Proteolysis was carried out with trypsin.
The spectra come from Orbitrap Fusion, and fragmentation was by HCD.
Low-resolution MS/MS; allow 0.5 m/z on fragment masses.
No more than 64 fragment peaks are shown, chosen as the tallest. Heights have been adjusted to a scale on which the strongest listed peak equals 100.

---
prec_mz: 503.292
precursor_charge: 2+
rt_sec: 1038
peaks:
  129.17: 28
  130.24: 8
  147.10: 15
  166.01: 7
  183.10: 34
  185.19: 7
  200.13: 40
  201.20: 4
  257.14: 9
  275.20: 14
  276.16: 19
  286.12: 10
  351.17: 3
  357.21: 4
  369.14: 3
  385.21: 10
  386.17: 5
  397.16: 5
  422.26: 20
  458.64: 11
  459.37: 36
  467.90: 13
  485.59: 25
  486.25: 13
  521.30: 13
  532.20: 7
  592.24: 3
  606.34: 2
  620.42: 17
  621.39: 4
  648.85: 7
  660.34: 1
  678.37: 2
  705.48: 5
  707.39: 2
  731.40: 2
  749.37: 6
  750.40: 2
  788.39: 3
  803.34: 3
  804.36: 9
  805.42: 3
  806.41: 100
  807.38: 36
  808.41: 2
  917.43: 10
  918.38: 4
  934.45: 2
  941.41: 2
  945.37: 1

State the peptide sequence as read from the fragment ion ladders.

Given a precursor m/z of 503.292 and a charge of 2+, the neutral mass equals 1004.569 Da.

y ladder, read from the C-terminal end, beginning with water plus a proton (19.018):
y1 147.10: +128.08 = K/Q
y2 275.20: +128.10 = K/Q
y3 422.26: +147.06 = F
y4 521.30: +99.04 = V
y5 620.42: +99.12 = V
y6 749.37: +128.95 = E
y7 806.41: +57.04 = G
The last y ion falls 199.17 short of MH+, which corresponds to perhaps A + K/Q (order unknown)

Reading from the N-terminal end, the b series starts at a proton (1.007):
b2 200.13: +199.12 = perhaps A + K/Q (order unknown)
b3 257.14: +57.01 = G
b4 386.17: +129.03 = E

Reading, N- to C-terminus: [gap 199.12]GEVVF(K/Q)(K/Q) (unresolved stretches are given as masses).

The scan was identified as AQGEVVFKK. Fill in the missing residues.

AQ accounts for the 199.12 gap (calc. 199.096).
The whole peptide comes to 1004.565 Da, against 1004.569 measured.

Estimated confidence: almost certain, 99%
Ions assigned: 147.10 y1; 183.10 b2-NH3; 200.13 b2; 257.14 b3; 275.20 y2; 369.14 b4-NH3; 386.17 b4; 422.26 y3; 467.90 y8²⁺; 521.30 y4; 620.42 y5; 621.39 y5 M+1; 749.37 y6; 750.40 y6 M+1; 788.39 y7-H2O; 806.41 y7; 807.38 y7 M+1; 917.43 y8-NH3; 918.38 y8-NH3 M+1